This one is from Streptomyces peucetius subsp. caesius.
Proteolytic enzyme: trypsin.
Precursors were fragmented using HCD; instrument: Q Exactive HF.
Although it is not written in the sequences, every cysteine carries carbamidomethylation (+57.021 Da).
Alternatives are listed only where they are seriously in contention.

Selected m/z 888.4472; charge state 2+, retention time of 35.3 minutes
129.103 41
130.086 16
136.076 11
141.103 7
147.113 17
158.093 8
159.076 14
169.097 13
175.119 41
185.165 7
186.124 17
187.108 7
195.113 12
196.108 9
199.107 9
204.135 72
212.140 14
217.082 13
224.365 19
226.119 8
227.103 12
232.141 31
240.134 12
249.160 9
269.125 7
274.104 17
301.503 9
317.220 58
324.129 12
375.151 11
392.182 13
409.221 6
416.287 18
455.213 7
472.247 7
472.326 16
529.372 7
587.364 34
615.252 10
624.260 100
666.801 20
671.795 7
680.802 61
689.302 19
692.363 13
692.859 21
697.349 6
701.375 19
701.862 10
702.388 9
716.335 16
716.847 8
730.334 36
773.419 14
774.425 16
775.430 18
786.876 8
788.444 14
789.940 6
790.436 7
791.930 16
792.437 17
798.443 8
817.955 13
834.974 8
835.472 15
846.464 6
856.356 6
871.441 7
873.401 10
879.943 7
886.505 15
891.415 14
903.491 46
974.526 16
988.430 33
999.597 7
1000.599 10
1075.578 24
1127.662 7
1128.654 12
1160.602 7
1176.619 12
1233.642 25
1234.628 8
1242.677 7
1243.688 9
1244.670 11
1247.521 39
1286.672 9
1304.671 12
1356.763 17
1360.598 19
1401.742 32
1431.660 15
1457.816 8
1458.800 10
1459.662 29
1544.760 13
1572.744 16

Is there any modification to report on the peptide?
None to report.

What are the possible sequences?
SADTPAGTTAGATSDALIR (confidence 0.99)

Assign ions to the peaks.
175.119 → y1
472.326 → y4
775.430 → y7
846.464 → y8
903.491 → y9
974.526 → y10
1075.578 → y11
1176.619 → y12
1233.642 → y13
1304.671 → y14
1401.742 → y15
701.375 → y15^2+
159.076 → b2
274.104 → b3
375.151 → b4
873.401 → b10
158.093 → y1-17
1286.672 → y14-18
692.363 → y15-18^2+
692.859 → y15-17^2+
879.943 → precursor-17^2+
226.119 → internal PAG

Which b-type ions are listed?
b2, b3, b4 and b10.

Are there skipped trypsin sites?
It has none.

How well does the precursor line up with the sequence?
Since the calculated m/z is 888.4421, the error works out to +5.7 ppm.